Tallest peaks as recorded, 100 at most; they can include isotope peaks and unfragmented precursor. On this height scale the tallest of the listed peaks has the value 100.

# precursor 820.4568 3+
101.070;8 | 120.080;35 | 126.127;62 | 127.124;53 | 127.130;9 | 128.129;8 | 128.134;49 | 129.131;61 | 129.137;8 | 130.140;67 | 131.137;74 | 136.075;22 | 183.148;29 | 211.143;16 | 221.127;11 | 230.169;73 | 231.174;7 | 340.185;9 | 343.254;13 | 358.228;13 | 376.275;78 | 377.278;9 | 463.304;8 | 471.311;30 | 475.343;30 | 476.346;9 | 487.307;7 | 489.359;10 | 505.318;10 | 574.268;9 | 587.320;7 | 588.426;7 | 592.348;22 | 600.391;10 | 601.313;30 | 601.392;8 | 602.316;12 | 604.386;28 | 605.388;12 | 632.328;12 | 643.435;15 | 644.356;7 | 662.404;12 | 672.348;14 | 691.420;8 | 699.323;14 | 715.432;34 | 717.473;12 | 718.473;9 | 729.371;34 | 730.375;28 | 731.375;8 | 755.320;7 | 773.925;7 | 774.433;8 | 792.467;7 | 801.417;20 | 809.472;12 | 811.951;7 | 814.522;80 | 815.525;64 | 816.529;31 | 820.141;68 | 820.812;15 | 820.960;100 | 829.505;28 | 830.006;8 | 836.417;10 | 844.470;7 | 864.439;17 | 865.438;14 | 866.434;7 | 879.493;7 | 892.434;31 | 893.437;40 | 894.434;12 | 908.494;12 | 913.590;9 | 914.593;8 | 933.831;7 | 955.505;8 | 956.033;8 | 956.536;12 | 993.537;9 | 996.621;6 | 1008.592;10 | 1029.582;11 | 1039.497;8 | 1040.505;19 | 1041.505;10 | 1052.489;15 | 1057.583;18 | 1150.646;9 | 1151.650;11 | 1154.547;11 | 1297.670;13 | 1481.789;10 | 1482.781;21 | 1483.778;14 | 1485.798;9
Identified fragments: 376.275 -> y1; 505.318 -> y2; 592.348 -> y3; 691.420 -> y4; 792.467 -> y5; 879.493 -> y6; 993.537 -> y7; 358.228 -> b1; 471.311 -> b2; 715.432 -> b4; 956.536 -> b7; 1057.583 -> b8; 487.307 -> y2-H2O; 644.356 -> y10-H2O++; 1485.798 -> y12-H2O; 101.070 -> immonium Q; 120.080 -> immonium F; 230.169 -> cleaved tag; 126.127 -> reporter; 127.124 -> reporter; 127.130 -> reporter; 128.129 -> reporter; 128.134 -> reporter; 129.131 -> reporter; 129.137 -> reporter; 130.140 -> reporter; 131.137 -> reporter; 231.174 -> cleaved tag isotope; 377.278 -> y1 isotope
Best candidate: (tmt)-QIPFPSGTPLQANSTVSEK(tmt)
Reliability: 0.99
PTMs: a TMT 6/10/11-plex tag on the N-terminus and a TMT 6/10/11-plex tag on K19; Chemical formula: C104[13C]8H181N25[15N]2O34; Calculated monoisotopic mass: 2458.3473 Da; Matched intensity: 39%; Bond coverage: 12 of 18; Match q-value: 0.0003; From protein: tRNA-binding domain-containing protein (AIMP1, A0ABI7ZJ97); Residues: 86-104; Species: Felis catus
Another precursor seems to contribute: (tmt)-AANDAGYFNNEM(ox)VPIEVK(tmt), 3+, precursor 819.42. Ions: 475.343 -> y2; 601.313 -> b4; 604.386 -> y3; 672.348 -> b5; 717.473 -> y4; 729.371 -> b6; 814.522 -> y5; 892.434 -> b7; 913.590 -> y6; 1039.497 -> b8

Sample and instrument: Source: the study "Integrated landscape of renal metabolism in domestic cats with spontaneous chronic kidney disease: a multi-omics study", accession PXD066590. Taxon: Felis catus. The sample: material: kidney cortex. For digestion, trypsin was used. Source instrument: Orbitrap Fusion Lumos.